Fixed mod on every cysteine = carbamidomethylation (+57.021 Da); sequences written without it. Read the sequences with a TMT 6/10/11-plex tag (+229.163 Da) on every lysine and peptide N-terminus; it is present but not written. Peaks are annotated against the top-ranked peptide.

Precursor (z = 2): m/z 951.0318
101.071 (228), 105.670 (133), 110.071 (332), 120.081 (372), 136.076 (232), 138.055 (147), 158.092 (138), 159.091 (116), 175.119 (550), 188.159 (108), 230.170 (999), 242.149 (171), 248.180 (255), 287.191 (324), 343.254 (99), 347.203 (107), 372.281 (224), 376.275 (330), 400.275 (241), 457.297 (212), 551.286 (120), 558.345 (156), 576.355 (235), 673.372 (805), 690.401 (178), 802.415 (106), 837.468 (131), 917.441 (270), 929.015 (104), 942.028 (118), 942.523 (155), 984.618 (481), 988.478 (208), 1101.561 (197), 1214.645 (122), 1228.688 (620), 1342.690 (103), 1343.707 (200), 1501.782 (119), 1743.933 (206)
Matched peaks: y1 +R 175.119, y3 +TA 347.203, y9 984.618, y11 +ED 1228.688, y12 +N(+0.98) 1343.707, y14 +GT 1501.782, b1 +G 287.191, b2 +L 400.275, b3 +G 457.297, b4 +T 558.345, b5 +N(+0.98) 673.372, b6 +E 802.415, b7 +D 917.441, b8 +A 988.478, b9 +I 1101.561, b10 +L 1214.645, y1-NH3 158.092, a2 372.281, prec-H2O 2+ 942.028, prec-NH3 2+ 942.523, LQ internal 242.149, Imm-Q 101.071, tag ion 230.170
Candidate sequences: {"GLGTN(+0.98)EDAILQLVTAR": 0.99}
Chemical formula: C79[13C]4H142N21[15N]O28
Mass error: +1.2 ppm
Backbone bonds with an ion: 12 of 15
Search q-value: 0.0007
Measured neutral mass: 1900.049 Da
Order taken from the database: Q11-V13, T14-A15

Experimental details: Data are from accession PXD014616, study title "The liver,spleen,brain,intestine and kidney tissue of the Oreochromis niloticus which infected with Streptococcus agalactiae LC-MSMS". The sample derives from Oreochromis niloticus niloticus. Recorded for this sample: fraction: 10. The sample was digested using trypsin. The measurements used Q Exactive as the mass spectrometer and HCD for fragmentation.